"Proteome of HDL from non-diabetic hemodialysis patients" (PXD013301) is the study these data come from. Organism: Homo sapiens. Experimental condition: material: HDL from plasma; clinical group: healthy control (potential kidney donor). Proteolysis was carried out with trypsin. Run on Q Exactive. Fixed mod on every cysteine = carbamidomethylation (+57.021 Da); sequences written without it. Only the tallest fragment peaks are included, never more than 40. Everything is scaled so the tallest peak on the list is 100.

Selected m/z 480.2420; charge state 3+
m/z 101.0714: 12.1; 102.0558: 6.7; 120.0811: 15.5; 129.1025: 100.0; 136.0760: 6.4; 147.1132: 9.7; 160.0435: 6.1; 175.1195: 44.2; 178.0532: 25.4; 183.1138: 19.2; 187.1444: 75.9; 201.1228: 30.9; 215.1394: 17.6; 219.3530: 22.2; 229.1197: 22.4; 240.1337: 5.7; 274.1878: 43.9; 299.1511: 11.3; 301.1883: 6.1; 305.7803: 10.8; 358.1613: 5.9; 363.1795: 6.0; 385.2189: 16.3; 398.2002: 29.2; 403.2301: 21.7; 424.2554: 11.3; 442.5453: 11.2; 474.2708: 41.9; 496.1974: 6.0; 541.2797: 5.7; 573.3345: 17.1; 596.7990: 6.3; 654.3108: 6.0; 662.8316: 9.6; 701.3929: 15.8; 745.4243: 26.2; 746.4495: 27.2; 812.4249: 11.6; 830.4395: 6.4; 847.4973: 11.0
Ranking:
1. LDEVKEQVAEVR with an aluminium ion in place of three protons (+23.958 Da); the site is not settled	90%
Protein: Apolipoprotein E (APOE, P02649)
Protein positions: 247-258
Precursor neutral mass: 1437.704 Da
Annotated peaks: [(175.1195, "y1"), (274.1878, "y2"), (403.2301, "y3"), (474.2708, "y4"), (573.3345, "y5"), (701.3929, "y6"), (541.2797, "y9²⁺"), (442.5453, "y11³⁺"), (229.1197, "b2"), (358.1613, "b3"), (385.2189, "y3-H2O"), (596.7990, "y10-H2O²⁺"), (654.3108, "y11-H2O²⁺"), (201.1228, "a2"), (101.0714, "imm(Q)"), (102.0558, "imm(E)")]